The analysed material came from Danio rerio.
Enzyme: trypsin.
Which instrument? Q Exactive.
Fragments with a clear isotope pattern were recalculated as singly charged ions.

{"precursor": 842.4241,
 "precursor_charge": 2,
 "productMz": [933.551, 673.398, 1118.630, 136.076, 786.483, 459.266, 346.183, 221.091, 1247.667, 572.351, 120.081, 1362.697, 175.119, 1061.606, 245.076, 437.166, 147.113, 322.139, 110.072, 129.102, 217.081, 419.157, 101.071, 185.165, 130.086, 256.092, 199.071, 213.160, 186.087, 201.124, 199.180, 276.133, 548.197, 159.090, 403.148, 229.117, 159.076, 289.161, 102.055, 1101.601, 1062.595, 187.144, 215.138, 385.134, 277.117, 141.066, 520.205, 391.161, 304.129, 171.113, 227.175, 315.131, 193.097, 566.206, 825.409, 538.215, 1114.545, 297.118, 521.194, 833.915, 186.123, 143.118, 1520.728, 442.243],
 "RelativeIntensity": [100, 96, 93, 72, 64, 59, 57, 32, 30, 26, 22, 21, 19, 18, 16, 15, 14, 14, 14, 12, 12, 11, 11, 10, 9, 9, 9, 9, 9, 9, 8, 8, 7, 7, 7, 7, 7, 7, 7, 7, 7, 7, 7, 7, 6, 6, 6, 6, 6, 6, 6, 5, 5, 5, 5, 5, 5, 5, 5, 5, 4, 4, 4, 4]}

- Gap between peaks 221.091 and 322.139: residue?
  The gap amounts to 101.048; the matching residue is threonine (T) at residue mass 101.048.

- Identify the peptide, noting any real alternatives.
  YGTDEGQFITILGNR
Conf.: secure

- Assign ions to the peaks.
  175.119 y1
289.161 y2
346.183 y3
459.266 y4
572.351 y5
673.398 y6
786.483 y7
933.551 y8
1061.606 y9
1118.630 y10
1247.667 y11
1362.697 y12
221.091 b2
322.139 b3
437.166 b4
566.206 b5
442.243 y4-NH3
1101.601 y10-NH3
304.129 b3-H2O
419.157 b4-H2O
548.197 b5-H2O
193.097 a2
538.215 a5
141.066 int GT-H2O
143.118 int LG-CO
159.076 int GT
171.113 int LG
186.087 int GQ
187.144 int IT-CO
199.071 int TD-H2O
199.180 int IL-CO
215.138 int IT
217.081 int TD
227.175 int IL
245.076 int DE
276.133 int QF
297.118 int EGQ-H2O
315.131 int EGQ
403.148 int GTDE
101.071 Imm-Q
102.055 Imm-E
120.081 Imm-F
136.076 Imm-Y